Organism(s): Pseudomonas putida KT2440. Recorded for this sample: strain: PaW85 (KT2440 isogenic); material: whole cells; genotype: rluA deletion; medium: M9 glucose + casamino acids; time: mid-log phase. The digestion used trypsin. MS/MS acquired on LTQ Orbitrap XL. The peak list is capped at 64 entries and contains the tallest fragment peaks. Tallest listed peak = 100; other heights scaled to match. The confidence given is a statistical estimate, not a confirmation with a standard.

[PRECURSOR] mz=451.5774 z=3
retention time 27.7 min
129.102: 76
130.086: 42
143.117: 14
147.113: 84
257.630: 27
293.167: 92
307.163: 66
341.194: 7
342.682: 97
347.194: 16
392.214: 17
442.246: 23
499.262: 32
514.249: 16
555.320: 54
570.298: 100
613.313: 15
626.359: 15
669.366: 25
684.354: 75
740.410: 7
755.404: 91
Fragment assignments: 147.113 (y1), 341.194 (y3), 442.246 (y4), 499.262 (y5), 570.298 (y6), 669.366 (y7), 740.410 (y8), 514.249 (b4), 257.630 (b4^2), 613.313 (b5), 307.163 (b5^2), 684.354 (b6), 342.682 (b6^2), 392.214 (b7^2), 129.102 (y1-H2O), 130.086 (y1-NH3)
ID: YRHGVAVAGTHGK
Estimated confidence: firm, 99%
Next best: -
Molecular formula: C59H93N21O16 | Calculated monoisotopic mass: 1351.7109 Da | Precursor error: -0.4 ppm | Bonds covered: 8 of 12 | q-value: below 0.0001 | Residues whose order the peaks leave open: Y1-G4, H11-G12